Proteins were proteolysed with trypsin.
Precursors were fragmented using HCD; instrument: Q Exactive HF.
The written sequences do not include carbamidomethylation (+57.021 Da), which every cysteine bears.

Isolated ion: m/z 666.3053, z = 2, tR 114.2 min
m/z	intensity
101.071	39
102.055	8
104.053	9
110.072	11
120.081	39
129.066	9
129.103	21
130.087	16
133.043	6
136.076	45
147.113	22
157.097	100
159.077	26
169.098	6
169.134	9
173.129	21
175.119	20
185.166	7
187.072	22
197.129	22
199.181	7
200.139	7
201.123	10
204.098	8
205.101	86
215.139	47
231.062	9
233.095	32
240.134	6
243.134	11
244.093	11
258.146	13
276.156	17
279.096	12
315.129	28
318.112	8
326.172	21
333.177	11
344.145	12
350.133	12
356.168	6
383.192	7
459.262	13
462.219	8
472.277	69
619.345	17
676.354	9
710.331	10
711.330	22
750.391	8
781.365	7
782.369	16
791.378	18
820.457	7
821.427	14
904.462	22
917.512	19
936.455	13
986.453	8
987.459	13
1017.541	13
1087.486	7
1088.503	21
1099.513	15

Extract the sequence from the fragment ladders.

The precursor is at m/z 666.3053, its charge is 2+, and its neutral mass is 1330.596 Da.

Here is the y series, read from the C-terminus and starting from water plus a proton (19.018):
y1 147.113: +128.095 = K
y2 276.156: +129.043 = E
y4 472.277: +196.121 = possibly P + V
y5 619.345: +147.068 = F
y6 750.391: +131.046 = M
y7 821.427: +71.036 = A
y8 936.455: +115.028 = D
y9 1099.513: +163.058 = Y
Going from the last y ion to the whole peptide (MH+): 232.09 = possibly M + T

These steps get as far as [232.09]YDAMF[196.121]EK, leaving the gaps open.

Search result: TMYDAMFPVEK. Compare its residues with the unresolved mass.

TM accounts for the 232.09 gap (calc. 232.088).
PV accounts for the 196.121 gap (calc. 196.121).
Total: 1330.594 Da calculated, 1330.596 Da from the precursor.

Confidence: 99%
Labelled peaks: 205.101 a2 | 472.277 y4 | 136.076 imm. Y | 120.081 imm. F | 233.095 b2 | 147.113 y1 | 326.172 int. PVE | 129.103 y1-H2O | 276.156 y2 | 619.345 y5 | 130.087 y1-NH3 | 1099.513 y9 | 821.427 y7 | 258.146 y2-H2O | 936.455 y8 | 350.133 int. YDA | 104.053 imm. M | 102.055 imm. E | 318.112 int. DAM | 750.391 y6